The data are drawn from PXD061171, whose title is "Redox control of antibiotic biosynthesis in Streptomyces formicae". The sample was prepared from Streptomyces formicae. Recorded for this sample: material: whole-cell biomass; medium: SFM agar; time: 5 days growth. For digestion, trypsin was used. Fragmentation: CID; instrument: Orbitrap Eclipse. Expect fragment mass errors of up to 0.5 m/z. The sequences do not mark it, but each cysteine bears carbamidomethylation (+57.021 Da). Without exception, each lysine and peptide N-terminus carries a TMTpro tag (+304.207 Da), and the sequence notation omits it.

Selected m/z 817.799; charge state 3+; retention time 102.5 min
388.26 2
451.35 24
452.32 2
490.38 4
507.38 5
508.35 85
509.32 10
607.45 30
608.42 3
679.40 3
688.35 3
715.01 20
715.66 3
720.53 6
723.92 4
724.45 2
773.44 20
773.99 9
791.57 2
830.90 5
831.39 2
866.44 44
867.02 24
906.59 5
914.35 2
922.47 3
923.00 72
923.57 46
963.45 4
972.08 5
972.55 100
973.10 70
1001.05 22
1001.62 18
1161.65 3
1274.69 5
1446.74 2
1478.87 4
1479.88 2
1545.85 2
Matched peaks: 451.35 (y1+); 452.32 (y1+ iso1); 490.38 (y2-H2O+); 508.35 (y2+); 509.32 (y2+ iso1); 607.45 (y3+); 608.42 (y3+ iso1); 679.40 (b10-H2O++); 688.35 (b10++); 715.01 (b11-H2O++); 720.53 (y4+); 723.92 (b11++); 773.44 (b12++); 791.57 (y5+); 830.90 (b13++); 866.44 (b14++); 906.59 (y6+); 923.00 (b15++); 972.55 (b16++); 1001.05 (b17++); 1161.65 (b8+); 1274.69 (b9+); 1446.74 (b11+); 1545.85 (b12+)
Rank 1: VELDVDGELTAVDALVGK (confidence 0.99)
Backbone bonds with an ion: 10 of 17
Protein's organism: Streptomyces formicae
Neutral mass: 2450.375 Da